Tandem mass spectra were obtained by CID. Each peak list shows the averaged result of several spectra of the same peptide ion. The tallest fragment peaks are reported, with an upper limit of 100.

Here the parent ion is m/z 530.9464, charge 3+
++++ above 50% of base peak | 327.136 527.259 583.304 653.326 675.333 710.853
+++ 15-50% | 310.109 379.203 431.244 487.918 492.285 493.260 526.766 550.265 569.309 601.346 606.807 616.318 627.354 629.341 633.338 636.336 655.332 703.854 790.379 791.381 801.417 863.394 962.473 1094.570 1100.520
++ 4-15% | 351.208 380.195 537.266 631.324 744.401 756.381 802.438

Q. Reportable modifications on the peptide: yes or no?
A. Nope.

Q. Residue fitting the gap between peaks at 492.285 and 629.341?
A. The peaks are 137.056 apart, matching histidine (H) with residue mass 137.059.

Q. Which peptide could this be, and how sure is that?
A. GLAHLHTAHNLVHGN, 0.99

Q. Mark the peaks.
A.
- 310.109: y3-NH3
- 327.136: y3
- 351.208: a4
- 379.203: b4
- 492.285: b5
- 526.766: b10(2+)
- 550.265: y10(2+)
- 583.304: b11(2+)
- 601.346: a6
- 606.807: y11(2+)
- 629.341: b6
- 653.326: y6
- 675.333: y12(2+)
- 710.853: y13(2+)
- 790.379: y7
- 801.417: b8
- 962.473: y9

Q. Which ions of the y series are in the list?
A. y3, y6, y7, y9, y10, y11, y12 and y13.

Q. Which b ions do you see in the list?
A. b4, b5, b6, b8, b10 and b11.

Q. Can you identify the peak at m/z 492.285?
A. m/z 492.285 is due to b5, that is, the first 5 residues (GLAHL), charge 1+.